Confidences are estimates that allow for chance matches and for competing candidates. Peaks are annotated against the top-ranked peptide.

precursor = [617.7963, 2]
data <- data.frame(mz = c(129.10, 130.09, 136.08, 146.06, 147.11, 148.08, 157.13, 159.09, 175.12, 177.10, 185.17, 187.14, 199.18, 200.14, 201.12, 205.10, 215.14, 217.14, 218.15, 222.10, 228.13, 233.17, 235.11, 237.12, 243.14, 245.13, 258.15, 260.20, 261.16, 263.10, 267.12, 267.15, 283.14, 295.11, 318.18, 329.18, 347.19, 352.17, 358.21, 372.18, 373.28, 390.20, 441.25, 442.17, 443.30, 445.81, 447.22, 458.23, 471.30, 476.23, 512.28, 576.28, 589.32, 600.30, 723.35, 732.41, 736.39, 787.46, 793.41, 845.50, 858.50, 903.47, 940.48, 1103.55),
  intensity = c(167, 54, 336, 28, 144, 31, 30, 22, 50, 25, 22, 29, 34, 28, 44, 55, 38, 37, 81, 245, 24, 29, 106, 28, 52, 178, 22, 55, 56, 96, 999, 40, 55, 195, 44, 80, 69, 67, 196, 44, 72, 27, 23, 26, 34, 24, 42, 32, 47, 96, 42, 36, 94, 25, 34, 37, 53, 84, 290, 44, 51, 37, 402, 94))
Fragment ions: 147.11 [y1 +K] | 218.15 [y2 +A] | 347.19 [y3 +E] | 476.23 [y4 +E] | 589.32 [y5 +L] | 736.39 [y6 +F] | 793.41 [y7 +G] | 940.48 [y8 +F] | 1103.55 [y9 +Y] | 295.11 [b2 +MY] | 129.10 [y1-H2O] | 130.09 [y1-NH3] | 200.14 [y2-H2O] | 201.12 [y2-NH3] | 329.18 [y3-H2O] | 458.23 [y4-H2O] | 267.12 [a2] | 177.10 [int(FG-CO)] | 205.10 [int(FG)] | 215.14 [int(LE-CO)] | 233.17 [int(FL-CO)] | 243.14 [int(LE)] | 261.16 [int(FL)] | 318.18 [int(GFL)] | 352.17 [int(FGF)] | 372.18 [int(LEE)] | 390.20 [int(FLE)] | 447.22 [int(GFLE)] | 136.08 [imm(Y)]
Possible identities:
#1 MYFGFLEEAK (confidence 99%)
PTMs: none
Molecular formula: C59H83N11O16S
Theoretical neutral mass: 1233.5740 Da
Explained intensity: 66%
Bond coverage: 9 of 9
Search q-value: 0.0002
Precursor neutral mass: 1233.578 Da
Peptide ends: one end was not made by the enzyme
Stretches of unproven order: none

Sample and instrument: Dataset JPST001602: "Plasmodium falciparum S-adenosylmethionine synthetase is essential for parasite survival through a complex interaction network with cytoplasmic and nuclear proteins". Experimental condition: organism: Plasmodium falciparum; strain: NF54; extract: streptavidin pull-down of biotinylated proteins; method: nanoLC-MS/MS Orbitrap Exploris 480 DDA positive mode. Cleaved with trypsin. Tandem mass spectra were obtained by HCD.